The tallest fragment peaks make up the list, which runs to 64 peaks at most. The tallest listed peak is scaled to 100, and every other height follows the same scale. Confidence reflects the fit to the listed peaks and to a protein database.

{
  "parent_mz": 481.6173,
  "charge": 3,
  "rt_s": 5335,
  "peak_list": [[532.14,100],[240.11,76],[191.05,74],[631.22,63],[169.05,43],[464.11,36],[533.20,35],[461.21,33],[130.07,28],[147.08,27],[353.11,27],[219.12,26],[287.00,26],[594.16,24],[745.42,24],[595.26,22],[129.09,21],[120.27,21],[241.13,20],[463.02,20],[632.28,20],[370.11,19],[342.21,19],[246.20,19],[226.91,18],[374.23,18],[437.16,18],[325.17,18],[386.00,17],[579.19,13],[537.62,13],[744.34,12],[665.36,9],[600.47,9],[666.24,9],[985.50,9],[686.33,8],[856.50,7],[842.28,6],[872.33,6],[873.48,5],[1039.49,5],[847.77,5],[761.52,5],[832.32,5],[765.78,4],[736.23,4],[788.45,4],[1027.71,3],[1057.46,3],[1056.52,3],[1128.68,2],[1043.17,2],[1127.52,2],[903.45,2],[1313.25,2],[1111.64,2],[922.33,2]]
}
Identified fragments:
imm F	120.27
y1-18	129.09
y1-17	130.07
y1	147.08
a2	191.05
b2	219.12
y2	246.20
y4	374.23
y9(2+)	437.16
y5	461.21
y6	532.14
y6 13C	533.20
y7	631.22
y7 13C	632.28
y14(2+)	686.33
y8	744.34
y9	872.33
y10	985.50
y11-17	1039.49
y11	1056.52
y12	1127.52
Top hit: AFPAALQLVASGAVK, 99%
Modified residues: none; Formula: C67H111N17O18; Theoretical neutral mass: 1441.8293 Da; Precursor mass error: +0.5 ppm; Intensity explained: 51%; Bonds covered: 13 of 14; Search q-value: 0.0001

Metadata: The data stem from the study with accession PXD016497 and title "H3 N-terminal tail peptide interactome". Sample species: Xenopus laevis. Sample conditions: material: egg extract; extract: biotinylated H3.3 N-terminal tail peptide pull-down, streptavidin beads. The protein sample was treated with trypsin for digestion. MS2 spectra: HCD, acquired on Orbitrap Fusion. Low-resolution MS/MS; allow 0.5 m/z on fragment masses.